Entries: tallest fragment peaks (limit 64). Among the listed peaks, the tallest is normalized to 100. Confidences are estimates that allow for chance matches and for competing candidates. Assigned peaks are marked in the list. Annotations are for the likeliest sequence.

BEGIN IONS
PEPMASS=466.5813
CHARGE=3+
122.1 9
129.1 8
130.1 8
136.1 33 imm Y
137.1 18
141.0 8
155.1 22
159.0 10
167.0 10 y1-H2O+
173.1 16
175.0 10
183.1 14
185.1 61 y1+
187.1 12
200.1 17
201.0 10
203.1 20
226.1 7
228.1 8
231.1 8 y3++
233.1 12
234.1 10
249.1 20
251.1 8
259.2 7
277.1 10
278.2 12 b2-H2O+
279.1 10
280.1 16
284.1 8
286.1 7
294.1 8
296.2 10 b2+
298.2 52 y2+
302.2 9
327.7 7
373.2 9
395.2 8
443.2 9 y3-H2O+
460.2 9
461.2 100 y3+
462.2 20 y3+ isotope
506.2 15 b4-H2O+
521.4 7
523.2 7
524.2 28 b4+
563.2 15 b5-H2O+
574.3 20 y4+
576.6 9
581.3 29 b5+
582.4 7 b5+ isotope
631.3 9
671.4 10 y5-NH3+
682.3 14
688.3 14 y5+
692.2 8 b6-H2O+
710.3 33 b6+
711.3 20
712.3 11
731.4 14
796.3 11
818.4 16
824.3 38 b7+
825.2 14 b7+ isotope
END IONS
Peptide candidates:
1. ER(+10)LDGENIYIR(+10)	0.99
PTMs: a heavy SILAC label on R2 and a heavy SILAC label on R11; Monoisotopic mass: 1396.7214 Da; Matched intensity: 53%; Cleavages seen: 8 of 10; Order not fixed by the main ion series: E1-R2, L3-D4

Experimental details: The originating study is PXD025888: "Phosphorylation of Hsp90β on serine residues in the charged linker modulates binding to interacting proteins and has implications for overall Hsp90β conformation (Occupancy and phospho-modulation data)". Material from Homo sapiens was analysed. MS/MS acquired on Orbitrap Fusion. The fragment scans are low resolution (about ±0.5 m/z).